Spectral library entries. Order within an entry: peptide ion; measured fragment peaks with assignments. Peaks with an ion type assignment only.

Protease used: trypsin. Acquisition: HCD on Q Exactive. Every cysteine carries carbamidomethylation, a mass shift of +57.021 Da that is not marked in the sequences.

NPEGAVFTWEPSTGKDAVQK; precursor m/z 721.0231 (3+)
MZ 1345.6781, intensity 8, annotation y12
MZ 1159.6005, intensity 12, annotation y11
MZ 1141.5880, intensity 6, annotation y11-18
MZ 1030.5520, intensity 100, annotation y10
MZ 1012.5486, intensity 11, annotation y10-18
MZ 933.4980, intensity 14, annotation y9
MZ 846.4680, intensity 14, annotation y8
MZ 816.3887, intensity 7, annotation b8
MZ 798.3813, intensity 10, annotation b8-18
MZ 745.4197, intensity 15, annotation y7
MZ 728.3928, intensity 7, annotation y7-17
MZ 715.3389, intensity 7, annotation b7
MZ 601.2964, intensity 6, annotation internal-PEGAVF
MZ 586.2839, intensity 6, annotation internal-PSTGKD
MZ 571.2976, intensity 9, annotation y11-18^2
MZ 568.2727, intensity 16, annotation b6
MZ 560.3069, intensity 11, annotation y5
MZ 551.2469, intensity 8, annotation b6-17
MZ 515.7798, intensity 40, annotation y10^2
MZ 471.2563, intensity 10, annotation internal-PSTGK
MZ 469.2031, intensity 12, annotation b5
MZ 454.2310, intensity 11, annotation internal-PEGAV
MZ 452.1763, intensity 15, annotation b5-17
MZ 445.2774, intensity 9, annotation y4
MZ 381.1395, intensity 13, annotation b4-17
MZ 355.1619, intensity 10, annotation internal-PEGA
MZ 341.1458, intensity 9, annotation b3
MZ 324.1191, intensity 17, annotation b3-17
MZ 316.1281, intensity 8, annotation internal-WE
MZ 288.1334, intensity 13, annotation internal-TW
MZ 284.1243, intensity 7, annotation internal-PEG
MZ 275.1719, intensity 8, annotation y2
MZ 260.1394, intensity 8, annotation internal-TW-28
MZ 258.1447, intensity 14, annotation y2-17
MZ 257.1600, intensity 8, annotation y2-18
MZ 249.1236, intensity 6, annotation internal-FT
MZ 228.1344, intensity 10, annotation internal-VQ
MZ 227.1030, intensity 7, annotation internal-PE
MZ 212.1028, intensity 18, annotation b2
MZ 195.0764, intensity 26, annotation b2-17
MZ 186.1243, intensity 6, annotation internal-GK
MZ 185.0919, intensity 8, annotation internal-PS
MZ 184.1083, intensity 7, annotation a2
MZ 159.0917, intensity 73, annotation Imm-W
Probability: 0.99

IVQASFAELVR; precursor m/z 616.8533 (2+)
MZ 1020.5449, intensity 19, annotation y9
MZ 892.4788, intensity 35, annotation y8
MZ 821.4485, intensity 26, annotation y7
MZ 734.4069, intensity 8, annotation y6
MZ 587.3524, intensity 11, annotation y5
MZ 501.7708, intensity 5, annotation y9-18^2
MZ 387.2716, intensity 7, annotation y3
MZ 341.2184, intensity 7, annotation b3
MZ 274.1852, intensity 5, annotation y2
MZ 228.1347, intensity 5, annotation internal-VQ
MZ 213.1591, intensity 8, annotation b2
MZ 185.1649, intensity 39, annotation a2
MZ 175.1192, intensity 24, annotation y1
MZ 120.0808, intensity 23, annotation Imm-F
MZ 112.0871, intensity 6, annotation Imm-R-17
MZ 102.0547, intensity 4, annotation Imm-E
MZ 101.0713, intensity 22, annotation Imm-Q
MZ 86.0969, intensity 100, annotation Imm-L/I
Probability: 0.99

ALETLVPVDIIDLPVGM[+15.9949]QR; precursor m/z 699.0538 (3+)
MZ 1044.5392, intensity 12, annotation y9
MZ 980.5552, intensity 18, annotation y9-64
MZ 931.4663, intensity 28, annotation y8
MZ 867.4662, intensity 27, annotation y8-64
MZ 816.4431, intensity 15, annotation y7
MZ 752.4356, intensity 31, annotation y7-64
MZ 703.3544, intensity 91, annotation y6
MZ 653.3483, intensity 37, annotation internal-PVDIID
MZ 639.3571, intensity 100, annotation y6-64
MZ 627.3660, intensity 12, annotation b6
MZ 609.3654, intensity 10, annotation b6-18
MZ 542.3041, intensity 14, annotation y5-64
MZ 528.3045, intensity 18, annotation b5
MZ 510.2903, intensity 18, annotation b5-18
MZ 507.2304, intensity 17, annotation y4
MZ 500.3057, intensity 11, annotation a5
MZ 443.2356, intensity 24, annotation y4-64
MZ 425.2382, intensity 34, annotation internal-PVDI
MZ 415.2174, intensity 13, annotation b4
MZ 397.2026, intensity 14, annotation b4-18
MZ 352.1815, intensity 29, annotation y6^2
MZ 344.1819, intensity 9, annotation internal-LET
MZ 326.1719, intensity 16, annotation internal-DLP
MZ 312.1553, intensity 63, annotation internal-PVD
MZ 185.1279, intensity 22, annotation b2
MZ 157.1334, intensity 36, annotation a2
Probability: 0.99